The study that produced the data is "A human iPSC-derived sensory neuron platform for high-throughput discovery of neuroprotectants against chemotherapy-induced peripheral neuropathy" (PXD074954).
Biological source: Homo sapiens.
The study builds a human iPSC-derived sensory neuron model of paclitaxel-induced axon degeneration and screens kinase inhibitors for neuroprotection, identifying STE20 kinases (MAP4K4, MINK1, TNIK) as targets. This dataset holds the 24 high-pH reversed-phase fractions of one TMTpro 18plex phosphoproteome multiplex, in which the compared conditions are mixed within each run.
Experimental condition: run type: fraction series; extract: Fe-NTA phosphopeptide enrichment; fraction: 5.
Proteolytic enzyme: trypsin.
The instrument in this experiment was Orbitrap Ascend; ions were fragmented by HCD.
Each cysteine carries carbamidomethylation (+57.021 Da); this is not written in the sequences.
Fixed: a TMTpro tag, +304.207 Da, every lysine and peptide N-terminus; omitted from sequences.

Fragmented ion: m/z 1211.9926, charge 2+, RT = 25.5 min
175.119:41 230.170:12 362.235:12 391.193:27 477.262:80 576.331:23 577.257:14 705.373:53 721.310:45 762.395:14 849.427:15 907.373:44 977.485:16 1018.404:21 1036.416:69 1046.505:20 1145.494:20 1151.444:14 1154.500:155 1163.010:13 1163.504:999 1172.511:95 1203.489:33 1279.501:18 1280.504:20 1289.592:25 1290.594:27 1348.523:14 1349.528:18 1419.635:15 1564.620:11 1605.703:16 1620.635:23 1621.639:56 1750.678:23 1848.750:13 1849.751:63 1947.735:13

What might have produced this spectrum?
GDVEGSQS[Phospho]QDEGEGSGESER
Chance of being right: 99%

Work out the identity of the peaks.
477.262 = b2 | 1036.416 = y10 | 705.373 = b4 | 721.310 = y7 | 907.373 = y9 | 175.119 = y1 | 1203.489 = precursor-NH3(2+) | 1290.594 = b10-H3PO4 13C | 391.193 = y3 | 1289.592 = b10-H3PO4 | 576.331 = b3 | 1620.635 = y16-H3PO4 | 1018.404 = y10-H2O | 1046.505 = b8-H3PO4 | 1280.504 = y12 13C | 1279.501 = y12 | 1349.528 = y13-H3PO4 13C | 977.485 = b7 | 849.427 = b6 | 762.395 = b5 | 1151.444 = y11 | 577.257 = y5 | 1348.523 = y13-H3PO4 | 1848.750 = y18-H3PO4 | 1163.010 = precursor-H3PO4(2+) | 362.235 = b1

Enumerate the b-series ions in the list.
b1, b2, b3, b4, b5, b6 and b7.

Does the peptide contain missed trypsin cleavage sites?
There are none.

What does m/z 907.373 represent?
The peak at m/z 907.373 belongs to y9, i.e. the last 9 residues (GEGSGESER), charge 1+.

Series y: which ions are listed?
y1, y3, y5, y7, y9, y10, y11 and y12.